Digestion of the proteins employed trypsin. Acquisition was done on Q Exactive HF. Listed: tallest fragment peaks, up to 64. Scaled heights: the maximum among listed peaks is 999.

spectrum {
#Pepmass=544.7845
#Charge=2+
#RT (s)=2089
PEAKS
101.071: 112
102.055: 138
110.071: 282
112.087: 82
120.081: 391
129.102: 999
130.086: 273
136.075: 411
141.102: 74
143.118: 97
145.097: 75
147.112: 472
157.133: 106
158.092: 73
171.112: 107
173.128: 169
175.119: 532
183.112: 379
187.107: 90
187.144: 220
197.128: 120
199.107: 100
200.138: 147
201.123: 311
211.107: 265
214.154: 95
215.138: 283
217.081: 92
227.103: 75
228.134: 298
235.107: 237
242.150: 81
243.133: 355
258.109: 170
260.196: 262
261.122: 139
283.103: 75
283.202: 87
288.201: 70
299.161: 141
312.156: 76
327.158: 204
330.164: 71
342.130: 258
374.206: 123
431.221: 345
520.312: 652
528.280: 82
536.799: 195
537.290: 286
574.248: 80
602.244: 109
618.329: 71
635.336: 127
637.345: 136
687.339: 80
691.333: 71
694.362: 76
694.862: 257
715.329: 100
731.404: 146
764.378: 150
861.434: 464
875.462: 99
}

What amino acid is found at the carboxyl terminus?
Lysine, i.e. K.

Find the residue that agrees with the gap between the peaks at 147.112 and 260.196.
Spacing 113.084 -> leucine or isoleucine (L/I), residue mass 113.084.

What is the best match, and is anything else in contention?
LNPEDPYLK (confidence 0.99)

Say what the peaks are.
102.06 is E immonium; 129.10 is y(1)-H2O; 130.09 is y(1)-NH3; 136.08 is Y immonium; 147.11 is y(1); 200.14 is a(2); 211.11 is b(2)-NH3; 228.13 is b(2); 260.20 is y(2); 342.13 is internal PED; 374.21 is internal PYL; 431.22 is y(7)^2+; 520.31 is y(4); 602.24 is internal PEDPY; 635.34 is y(5); 715.33 is internal PEDPYL; 764.38 is y(6); 861.43 is y(7)

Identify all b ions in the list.
b2.

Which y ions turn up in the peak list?
y1, y2, y4, y5, y6 and y7.

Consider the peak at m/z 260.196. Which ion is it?
You are looking at y(2) at m/z 260.196, which corresponds to the last 2 residues (LK), charge 1+.